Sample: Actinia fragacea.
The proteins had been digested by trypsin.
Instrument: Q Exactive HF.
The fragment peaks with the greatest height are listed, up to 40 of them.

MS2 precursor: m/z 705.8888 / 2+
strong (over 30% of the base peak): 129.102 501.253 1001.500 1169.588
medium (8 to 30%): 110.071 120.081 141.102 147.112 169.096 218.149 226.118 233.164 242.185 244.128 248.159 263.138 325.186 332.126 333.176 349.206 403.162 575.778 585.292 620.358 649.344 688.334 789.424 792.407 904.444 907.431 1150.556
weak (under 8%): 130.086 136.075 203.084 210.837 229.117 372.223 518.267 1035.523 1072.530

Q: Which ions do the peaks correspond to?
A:
* 147.112 = y1
* 789.424 = y8
* 904.444 = y9
* 1001.500 = y10
* 501.253 = y10++
* 1072.530 = y11
* 1169.588 = y12
* 585.292 = y12++
* 649.344 = y13++
* 242.185 = b2
* 129.102 = y1-H2O
* 130.086 = y1-NH3
* 325.186 = internal PVQ
* 120.081 = imm(F)

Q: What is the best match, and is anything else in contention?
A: IKPAPDGFGGPVQK, 99%

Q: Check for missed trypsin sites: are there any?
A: No missed sites.

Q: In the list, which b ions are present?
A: b2.

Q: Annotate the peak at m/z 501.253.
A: That peak, m/z 501.253, is y10++: the last 10 residues (PDGFGGPVQK), charge 2+.